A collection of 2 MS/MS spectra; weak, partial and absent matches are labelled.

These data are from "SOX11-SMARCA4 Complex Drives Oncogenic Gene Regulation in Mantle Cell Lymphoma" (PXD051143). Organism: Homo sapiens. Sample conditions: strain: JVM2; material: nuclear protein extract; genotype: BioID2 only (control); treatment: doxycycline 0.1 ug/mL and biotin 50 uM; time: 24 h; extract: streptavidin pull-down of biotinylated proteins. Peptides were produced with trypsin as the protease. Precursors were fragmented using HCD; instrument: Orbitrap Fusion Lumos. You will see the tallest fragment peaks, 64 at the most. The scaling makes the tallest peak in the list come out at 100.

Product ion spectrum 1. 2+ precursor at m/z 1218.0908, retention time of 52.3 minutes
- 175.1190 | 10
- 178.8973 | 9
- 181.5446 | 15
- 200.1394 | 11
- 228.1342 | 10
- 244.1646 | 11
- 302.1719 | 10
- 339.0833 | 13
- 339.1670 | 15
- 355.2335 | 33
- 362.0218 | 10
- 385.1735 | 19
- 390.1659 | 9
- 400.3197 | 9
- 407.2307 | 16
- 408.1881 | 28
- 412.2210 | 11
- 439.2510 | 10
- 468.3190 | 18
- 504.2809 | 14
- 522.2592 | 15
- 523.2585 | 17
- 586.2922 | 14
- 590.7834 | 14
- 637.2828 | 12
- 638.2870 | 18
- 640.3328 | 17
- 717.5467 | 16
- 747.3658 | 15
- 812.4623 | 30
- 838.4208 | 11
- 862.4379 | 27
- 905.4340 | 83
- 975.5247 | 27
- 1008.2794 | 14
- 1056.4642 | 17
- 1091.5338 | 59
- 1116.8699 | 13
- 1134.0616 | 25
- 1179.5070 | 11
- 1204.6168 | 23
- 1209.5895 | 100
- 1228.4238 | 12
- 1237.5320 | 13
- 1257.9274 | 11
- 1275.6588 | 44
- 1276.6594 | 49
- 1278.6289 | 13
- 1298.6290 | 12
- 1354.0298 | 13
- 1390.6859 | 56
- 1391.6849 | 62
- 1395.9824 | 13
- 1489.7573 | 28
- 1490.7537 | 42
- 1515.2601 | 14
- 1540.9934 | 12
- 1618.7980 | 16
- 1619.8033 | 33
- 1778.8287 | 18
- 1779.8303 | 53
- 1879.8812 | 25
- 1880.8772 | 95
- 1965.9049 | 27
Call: QVQSLTC(cam)EVDALK(cm)GTNESLER [75%]; alternatively other [25%]
Peak labels: 175.1190 [y1]; 200.1394 [a2]; 228.1342 [b2]; 302.1719 [SLT internal]; 339.1670 [b3-NH3]; 504.2809 [y4]; 640.3328 [b6-NH3]; 747.3658 [y6]; 905.4340 [y8]; 1091.5338 [y9]; 1204.6168 [y10]; 1209.5895 [parent-NH3^2+]; 1275.6588 [y11]; 1276.6594 [y11 isotope]; 1390.6859 [y12]; 1391.6849 [y12 isotope]; 1489.7573 [y13]; 1490.7537 [y13 isotope]; 1618.7980 [y14]; 1778.8287 [y15]; 1879.8812 [y16]

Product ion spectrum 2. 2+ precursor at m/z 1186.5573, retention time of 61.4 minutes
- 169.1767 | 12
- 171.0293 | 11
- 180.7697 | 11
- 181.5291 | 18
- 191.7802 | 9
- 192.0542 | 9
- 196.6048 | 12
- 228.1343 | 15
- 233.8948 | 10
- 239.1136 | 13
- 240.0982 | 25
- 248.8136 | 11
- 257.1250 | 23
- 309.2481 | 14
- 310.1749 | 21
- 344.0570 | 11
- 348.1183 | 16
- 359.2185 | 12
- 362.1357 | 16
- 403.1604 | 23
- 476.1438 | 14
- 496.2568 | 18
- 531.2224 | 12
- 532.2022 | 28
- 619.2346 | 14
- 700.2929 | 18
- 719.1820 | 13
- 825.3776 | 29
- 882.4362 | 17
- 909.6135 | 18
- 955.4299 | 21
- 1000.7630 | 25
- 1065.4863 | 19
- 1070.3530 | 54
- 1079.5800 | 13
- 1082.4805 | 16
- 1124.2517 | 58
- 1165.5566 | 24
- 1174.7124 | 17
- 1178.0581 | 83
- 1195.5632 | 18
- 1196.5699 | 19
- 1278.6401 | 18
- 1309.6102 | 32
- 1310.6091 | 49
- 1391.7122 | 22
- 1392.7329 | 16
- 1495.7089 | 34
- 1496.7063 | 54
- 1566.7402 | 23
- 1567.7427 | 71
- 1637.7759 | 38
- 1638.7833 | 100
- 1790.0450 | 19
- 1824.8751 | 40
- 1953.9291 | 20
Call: QQYESVAAK(cm)NLQEAEEWYK [75%]; alternatively other [25%]
Peak labels: 239.1136 [b2-H2O]; 240.0982 [b2-NH3]; 257.1250 [b2]; 310.1749 [y2]; 403.1604 [b3-NH3]; 496.2568 [y3]; 531.2224 [b4-H2O]; 532.2022 [b4-NH3]; 619.2346 [b5-NH3]; 825.3776 [y6]; 1082.4805 [y8]; 1195.5632 [y9]; 1196.5699 [y9 isotope]; 1309.6102 [y10]; 1310.6091 [y10 isotope]; 1495.7089 [y11]; 1496.7063 [y11 isotope]; 1566.7402 [y12]; 1637.7759 [y13]